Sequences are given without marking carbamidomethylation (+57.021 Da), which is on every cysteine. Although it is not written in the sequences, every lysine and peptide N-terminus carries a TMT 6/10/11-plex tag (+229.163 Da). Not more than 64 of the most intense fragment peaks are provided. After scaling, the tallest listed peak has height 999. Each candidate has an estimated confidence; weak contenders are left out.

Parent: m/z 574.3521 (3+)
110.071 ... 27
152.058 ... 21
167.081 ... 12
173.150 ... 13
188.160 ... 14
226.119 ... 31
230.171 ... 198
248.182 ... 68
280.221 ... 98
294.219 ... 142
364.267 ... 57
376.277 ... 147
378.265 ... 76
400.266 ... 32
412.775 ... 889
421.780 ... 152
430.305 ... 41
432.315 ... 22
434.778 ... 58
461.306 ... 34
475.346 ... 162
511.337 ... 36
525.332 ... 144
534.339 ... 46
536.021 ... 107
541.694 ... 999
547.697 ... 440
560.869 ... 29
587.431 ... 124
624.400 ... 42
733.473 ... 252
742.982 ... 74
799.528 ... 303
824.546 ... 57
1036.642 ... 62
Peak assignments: y1 +K = 376.277; y2 +V = 475.346; y5 +PQV = 799.528; y5^2+ = 400.266; b1 +K = 587.431; b1^2+ = 294.219; b3^2+ +PA = 378.265; y6-98^2+ = 434.778; y8-98 = 1036.642; b4-98 = 824.546; b4-98^2+ = 412.775; b5-98^2+ = 461.306; b6-98^2+ = 525.332; b8-98^2+ = 624.400; parent-98^3+ = 541.694; int PQ = 226.119; whole tag = 230.171
Putative peptide: KPAS(ph)PQVVK
Reliability: secure
Runners-up: none close
Theoretical neutral mass: 1720.0257 Da
Mass error: +5.1 ppm
Bonds covered: 5 of 8
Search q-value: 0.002
Observed mass: 1720.034 Da

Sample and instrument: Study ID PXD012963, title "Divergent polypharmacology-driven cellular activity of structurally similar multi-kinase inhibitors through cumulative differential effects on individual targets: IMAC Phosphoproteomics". The sample comes from Homo sapiens. The sample: strain: NCI-H1155; material: cells; health: lung cancer cell line; dose: 1 µM; time: 3 h; extract: IMAC phosphopeptide enrichment; tmt channels: DMSO vehicle, foretinib, cabozantinib (duplicates each). The protease used was trypsin. Acquired on Q Exactive.